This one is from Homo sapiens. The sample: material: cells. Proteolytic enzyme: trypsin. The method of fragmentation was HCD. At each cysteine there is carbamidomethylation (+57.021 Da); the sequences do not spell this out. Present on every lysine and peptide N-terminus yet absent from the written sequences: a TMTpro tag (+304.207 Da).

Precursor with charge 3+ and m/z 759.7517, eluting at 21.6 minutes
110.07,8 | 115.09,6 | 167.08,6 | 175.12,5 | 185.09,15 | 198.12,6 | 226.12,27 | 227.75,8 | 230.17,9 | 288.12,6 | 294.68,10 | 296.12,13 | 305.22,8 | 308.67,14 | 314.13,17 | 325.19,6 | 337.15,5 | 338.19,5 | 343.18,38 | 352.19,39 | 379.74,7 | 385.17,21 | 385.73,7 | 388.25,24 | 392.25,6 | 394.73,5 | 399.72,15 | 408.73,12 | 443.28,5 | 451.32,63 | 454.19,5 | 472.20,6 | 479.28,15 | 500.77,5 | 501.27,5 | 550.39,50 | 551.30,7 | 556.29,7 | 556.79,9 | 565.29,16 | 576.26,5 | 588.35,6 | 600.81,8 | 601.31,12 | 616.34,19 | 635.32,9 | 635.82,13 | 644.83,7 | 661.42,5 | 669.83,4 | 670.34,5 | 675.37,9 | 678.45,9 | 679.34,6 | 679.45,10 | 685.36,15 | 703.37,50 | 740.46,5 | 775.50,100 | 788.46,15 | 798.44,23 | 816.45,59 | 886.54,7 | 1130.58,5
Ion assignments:
ion	m/z
y(1)+ +K	451.32
y(2)+ +V	550.39
y(3)+ +Q	678.45
y(4)+ +P	775.50
y(4)++	388.25
b(1)+ +S	392.25
b(2)+ +S	479.28
b(3)+ +H	616.34
b(3)++	308.67
b(4)+ +S	703.37
b(4)++	352.19
b(5)+ +L	816.45
b(5)++	408.73
b(7)++ +PS	500.77
b(8)++ +E	565.29
b(9)++ +A	600.81
y(3)-NH3+	661.42
y(4)-NH3++	379.74
y(5)-NH3+	886.54
b(4)-H2O+	685.36
b(4)-H2O++	343.18
b(5)-H2O+	798.44
b(5)-H2O++	399.72
b(8)-H2O++	556.29
b(10)-H2O++	635.32
a(3)+	588.35
a(4)+	675.37
a(5)+	788.46
internal PS-H2O	167.08
internal PS	185.09
internal QP-CO	198.12
internal QP	226.12
internal SEA	288.12
internal PSE-H2O	296.12
internal PSE	314.13
internal PQV	325.19
internal PSEA	385.17
internal PSEAS	472.20
immonium H	110.07
tag ion	305.22
b(7)++ M+1	501.27
b(8)-H2O++ M+1	556.79
b(9)++ M+1	601.31
b(10)-H2O++ M+1	635.82
Peptide call: SSHSLPSEASSQPQVK
Probability: 99%
Also possible: none in contention
Modified residues: only the fixed ones | Calculated mass: 2276.2258 Da | Error: +3.3 ppm | Matched intensity: 87% | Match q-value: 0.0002 | Protein match: Synaptojanin-1 (SYNJ1, O43426) | Residues: 1292-1307 | Protein's organism: Homo sapiens | Residues whose order the peaks leave open: P6-S7, S10-Q12